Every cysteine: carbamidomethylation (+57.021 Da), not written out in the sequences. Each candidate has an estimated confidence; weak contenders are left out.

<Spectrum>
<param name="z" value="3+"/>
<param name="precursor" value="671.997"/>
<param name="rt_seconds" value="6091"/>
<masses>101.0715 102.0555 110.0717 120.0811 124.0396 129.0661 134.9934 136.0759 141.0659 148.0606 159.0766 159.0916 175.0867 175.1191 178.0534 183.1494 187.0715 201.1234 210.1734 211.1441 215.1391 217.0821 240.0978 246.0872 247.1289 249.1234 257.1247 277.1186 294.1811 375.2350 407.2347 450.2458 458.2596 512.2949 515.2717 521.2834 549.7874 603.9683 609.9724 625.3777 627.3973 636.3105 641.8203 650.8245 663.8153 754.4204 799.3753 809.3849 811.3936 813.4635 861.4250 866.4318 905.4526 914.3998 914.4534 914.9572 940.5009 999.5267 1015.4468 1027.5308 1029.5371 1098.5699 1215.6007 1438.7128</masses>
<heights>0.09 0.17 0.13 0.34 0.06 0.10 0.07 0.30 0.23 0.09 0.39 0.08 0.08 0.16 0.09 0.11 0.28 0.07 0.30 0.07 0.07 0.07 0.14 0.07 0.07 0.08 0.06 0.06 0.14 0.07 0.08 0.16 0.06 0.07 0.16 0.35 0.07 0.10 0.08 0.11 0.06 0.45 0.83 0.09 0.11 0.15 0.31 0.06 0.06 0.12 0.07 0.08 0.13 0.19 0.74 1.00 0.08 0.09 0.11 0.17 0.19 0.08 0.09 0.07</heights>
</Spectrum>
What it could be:
- GEPIRLFGETDYDAFQR | high
Mods: none; Molecular formula: C90H132N24O29; Monoisotopic mass: 2012.9592 Da; Matched intensity: 57%; Backbone bonds with an ion: 10 of 16; From protein: Pre-mRNA-splicing factor 18 (PRPF18, Q99633); Species: Homo sapiens; Residues the ladder does not order: G1-E2, P3-I4, R5-F7, G8-E9, F15-Q16
Peak identities:
914.96 → y15²⁺ iso1
914.45 → y15²⁺
636.31 → y5
159.08 → a2
521.28 → y4
120.08 → imm(F)
799.38 → y6
136.08 → imm(Y)
187.07 → b2
914.40 → y7
102.06 → imm(E)
175.12 → y1
450.25 → y3
905.45 → y15-H2O²⁺
813.46 → b7
1015.45 → y8
183.15 → int PI-CO
999.53 → b9
101.07 → imm(Q)
1215.60 → b11
609.97 → y15³⁺
407.23 → b7²⁺
217.08 → int TD
211.14 → int PI
809.38 → y13²⁺
627.40 → int PIRLF

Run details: The biological material was derived from Homo sapiens. Sample details: strain: U2OS; material: cells; method: Q Exactive HF. The proteins had been digested by trypsin. Fragmentation used: HCD.